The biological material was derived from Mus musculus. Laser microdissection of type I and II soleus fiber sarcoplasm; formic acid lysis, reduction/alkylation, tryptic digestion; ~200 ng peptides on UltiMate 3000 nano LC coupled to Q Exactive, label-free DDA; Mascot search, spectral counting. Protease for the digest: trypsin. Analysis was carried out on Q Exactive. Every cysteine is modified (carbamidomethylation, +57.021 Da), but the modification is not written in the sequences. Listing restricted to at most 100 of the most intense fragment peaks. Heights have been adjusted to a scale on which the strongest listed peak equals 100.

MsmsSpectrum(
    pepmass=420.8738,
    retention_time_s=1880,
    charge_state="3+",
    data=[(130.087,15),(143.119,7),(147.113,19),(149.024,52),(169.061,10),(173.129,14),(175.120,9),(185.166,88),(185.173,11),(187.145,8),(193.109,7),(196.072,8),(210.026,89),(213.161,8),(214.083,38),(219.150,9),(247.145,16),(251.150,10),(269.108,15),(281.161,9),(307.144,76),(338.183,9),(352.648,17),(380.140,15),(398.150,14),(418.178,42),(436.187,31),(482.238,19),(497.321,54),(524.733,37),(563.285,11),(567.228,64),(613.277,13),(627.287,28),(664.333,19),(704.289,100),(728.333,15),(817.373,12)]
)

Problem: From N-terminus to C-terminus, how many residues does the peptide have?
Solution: Peptide length = 11 residues.

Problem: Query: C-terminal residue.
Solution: That is lysine (K).

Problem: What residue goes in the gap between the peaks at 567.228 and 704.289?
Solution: Delta = 137.061; match: histidine (H) (residue mass 137.059).

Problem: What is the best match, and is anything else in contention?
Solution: VLGSSIHMECK
Certainty: 99%

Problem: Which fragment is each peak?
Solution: 147.11: y1+ | 307.14: y2+ | 436.19: y3+ | 567.23: y4+ | 704.29: y5+ | 352.65: y5++ | 817.37: y6+ | 524.73: y9++ | 213.16: b2+ | 130.09: y1-NH3+ | 418.18: y3-H2O+ | 185.17: a2+ | 251.15: internal-IH | 269.11: internal-HM | 338.18: internal-SIH | 380.14: internal-HME-H2O | 398.15: internal-HME

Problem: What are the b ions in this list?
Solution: b2.

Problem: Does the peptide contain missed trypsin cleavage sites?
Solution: No site was missed.

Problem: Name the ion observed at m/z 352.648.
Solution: m/z 352.648 = y5++; the last 5 residues (HMECK), charge 2+.

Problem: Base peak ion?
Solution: m/z 704.289 is labelled y5+, which refers to the last 5 residues (HMECK), charge 1+.